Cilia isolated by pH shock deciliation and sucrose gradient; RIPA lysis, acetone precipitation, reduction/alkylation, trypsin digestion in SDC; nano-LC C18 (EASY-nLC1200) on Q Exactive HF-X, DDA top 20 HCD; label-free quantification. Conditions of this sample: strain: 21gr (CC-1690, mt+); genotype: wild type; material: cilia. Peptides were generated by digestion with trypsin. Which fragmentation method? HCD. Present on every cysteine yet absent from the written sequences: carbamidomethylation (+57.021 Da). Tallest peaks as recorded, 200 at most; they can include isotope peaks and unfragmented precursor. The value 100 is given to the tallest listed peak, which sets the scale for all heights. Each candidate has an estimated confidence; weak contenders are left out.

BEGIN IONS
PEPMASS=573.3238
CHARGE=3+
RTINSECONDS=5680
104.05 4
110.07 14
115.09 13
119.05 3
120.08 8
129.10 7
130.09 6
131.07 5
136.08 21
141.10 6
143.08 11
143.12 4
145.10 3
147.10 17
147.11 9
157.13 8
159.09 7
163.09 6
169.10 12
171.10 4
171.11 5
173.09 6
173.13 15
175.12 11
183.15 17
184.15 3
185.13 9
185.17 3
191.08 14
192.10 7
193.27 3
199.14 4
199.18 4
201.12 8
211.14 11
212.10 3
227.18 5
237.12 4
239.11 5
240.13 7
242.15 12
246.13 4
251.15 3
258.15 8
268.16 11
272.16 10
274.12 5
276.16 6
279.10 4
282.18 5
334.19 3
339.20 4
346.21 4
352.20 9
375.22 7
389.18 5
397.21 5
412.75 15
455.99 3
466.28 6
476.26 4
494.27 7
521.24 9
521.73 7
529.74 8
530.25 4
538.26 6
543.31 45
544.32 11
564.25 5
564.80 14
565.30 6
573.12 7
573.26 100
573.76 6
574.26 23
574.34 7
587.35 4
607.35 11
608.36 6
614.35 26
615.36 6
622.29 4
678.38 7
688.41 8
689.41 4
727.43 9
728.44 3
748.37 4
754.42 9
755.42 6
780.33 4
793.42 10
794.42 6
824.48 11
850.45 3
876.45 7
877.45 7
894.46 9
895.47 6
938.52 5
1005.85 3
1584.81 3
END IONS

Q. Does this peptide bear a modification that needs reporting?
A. None to report.

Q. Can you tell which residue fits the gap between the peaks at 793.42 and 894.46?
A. The difference is 101.04, which corresponds to threonine (T), residue mass 101.05.

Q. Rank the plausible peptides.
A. AALTHIADTPLAPAVEK
Estimated confidence: 99%

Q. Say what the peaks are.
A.
m/z 543.31: y5
m/z 614.35: y6
m/z 412.75: y8^2
m/z 110.07: Imm-H
m/z 115.09: a2
m/z 544.32: y5 13C
m/z 268.16: int PAV
m/z 824.48: y8
m/z 607.35: b6
m/z 143.08: b2
m/z 793.42: b8
m/z 272.16: y5^2
m/z 894.46: b9
m/z 147.11: y1
m/z 727.43: y7
m/z 352.20: int LTH
m/z 258.15: y2-H2O
m/z 678.38: b7
m/z 494.27: b5
m/z 375.22: y3
m/z 876.45: b9-H2O
m/z 877.45: b9-H2O 13C
m/z 129.10: y1-H2O
m/z 240.13: int APA
m/z 794.42: b8 13C
m/z 466.28: a5
m/z 608.36: b6 13C
m/z 276.16: y2
m/z 130.09: y1-NH3
m/z 615.36: y6 13C
m/z 282.18: int PLA
m/z 397.21: b8^2
m/z 339.20: b4-H2O
m/z 476.26: b5-H2O
m/z 334.19: int LTH-H2O
m/z 728.44: y7 13C